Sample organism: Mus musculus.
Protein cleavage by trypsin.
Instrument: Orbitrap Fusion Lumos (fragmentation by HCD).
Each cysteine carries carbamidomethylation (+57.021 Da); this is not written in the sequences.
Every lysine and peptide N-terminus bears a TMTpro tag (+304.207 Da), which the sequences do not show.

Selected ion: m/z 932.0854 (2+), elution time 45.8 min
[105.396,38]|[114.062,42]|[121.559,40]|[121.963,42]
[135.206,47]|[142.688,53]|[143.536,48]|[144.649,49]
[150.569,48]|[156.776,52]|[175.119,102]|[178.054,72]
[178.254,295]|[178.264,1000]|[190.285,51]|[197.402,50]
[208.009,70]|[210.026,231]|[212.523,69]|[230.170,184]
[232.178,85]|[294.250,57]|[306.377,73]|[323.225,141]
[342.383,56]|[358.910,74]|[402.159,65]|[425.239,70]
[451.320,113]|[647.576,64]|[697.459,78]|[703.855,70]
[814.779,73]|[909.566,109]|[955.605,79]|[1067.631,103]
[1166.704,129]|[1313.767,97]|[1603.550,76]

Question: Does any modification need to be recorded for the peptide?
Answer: No modification to report.

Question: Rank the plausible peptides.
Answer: GKDSAVFVK, probability 98%

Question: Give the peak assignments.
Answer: y1 (451.320), y3 (697.459), b3 (909.566), b5 (1067.631), b6 (1166.704), b7 (1313.767)

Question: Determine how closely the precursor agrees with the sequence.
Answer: A theoretical m/z of 932.0796 puts the error at +6.2 ppm.

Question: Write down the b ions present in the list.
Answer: b3, b5, b6 and b7.